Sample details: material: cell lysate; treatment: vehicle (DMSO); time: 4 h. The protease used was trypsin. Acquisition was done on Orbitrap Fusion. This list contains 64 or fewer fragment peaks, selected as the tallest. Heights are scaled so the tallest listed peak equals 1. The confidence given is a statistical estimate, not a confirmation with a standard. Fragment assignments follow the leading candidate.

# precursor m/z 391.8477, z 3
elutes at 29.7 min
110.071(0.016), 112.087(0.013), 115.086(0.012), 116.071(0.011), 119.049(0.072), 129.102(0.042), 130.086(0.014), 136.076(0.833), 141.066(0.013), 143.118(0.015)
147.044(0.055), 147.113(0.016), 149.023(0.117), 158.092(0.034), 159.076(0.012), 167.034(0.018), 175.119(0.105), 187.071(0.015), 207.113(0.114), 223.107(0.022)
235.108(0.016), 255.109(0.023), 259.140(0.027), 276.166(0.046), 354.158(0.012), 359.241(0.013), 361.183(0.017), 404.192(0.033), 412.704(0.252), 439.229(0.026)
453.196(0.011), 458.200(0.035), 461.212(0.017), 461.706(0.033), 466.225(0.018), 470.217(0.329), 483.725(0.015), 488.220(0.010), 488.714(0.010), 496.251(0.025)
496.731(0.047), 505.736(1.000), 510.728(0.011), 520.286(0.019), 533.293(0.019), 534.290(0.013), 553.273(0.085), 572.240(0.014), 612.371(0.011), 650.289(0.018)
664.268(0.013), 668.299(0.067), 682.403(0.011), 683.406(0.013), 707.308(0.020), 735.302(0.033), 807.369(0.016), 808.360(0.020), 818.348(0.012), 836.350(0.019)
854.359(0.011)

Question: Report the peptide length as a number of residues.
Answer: 10 residues long.

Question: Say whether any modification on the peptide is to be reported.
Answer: Yes, modified as follows: deamidation on N5.

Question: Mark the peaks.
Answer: 112.09 [immonium R-NH3], 136.08 [immonium Y], 158.09 [y1-NH3], 159.08 [internal AD-CO], 175.12 [y1], 187.07 [internal AD], 207.11 [a2], 235.11 [b2], 259.14 [y2-NH3], 276.17 [y2], 404.19 [y7-NH3++], 412.70 [y7++], 439.23 [y3], 458.20 [internal ADRN(+0.98)], 461.21 [y8-H2O++], 461.71 [y8-NH3++], 470.22 [y8++], 488.22 [b4-H2O], 496.25 [y4], 496.73 [y9-H2O++], 505.74 [y9++], 553.27 [y5], 650.29 [y6-H2O], 668.30 [y6], 707.31 [a7], 735.30 [b7], 807.37 [y7-NH3]

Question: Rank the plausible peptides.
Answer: YADRN(+0.98)GGYTR (confidence 0.99)

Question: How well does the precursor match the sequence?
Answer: The calculated m/z is 391.8476, so the error is +0.2 ppm.

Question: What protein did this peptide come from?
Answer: 50S ribosomal protein L17 (rplQ, C0CVF8, [Clostridium] asparagiforme), residues 133 to 142.

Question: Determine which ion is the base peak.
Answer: The ion at m/z 505.736 is y9++, corresponding to the last 9 residues (ADRNGGYTR), charge 2+.

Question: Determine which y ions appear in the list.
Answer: y1, y2, y3, y4, y5, y6, y7, y8 and y9.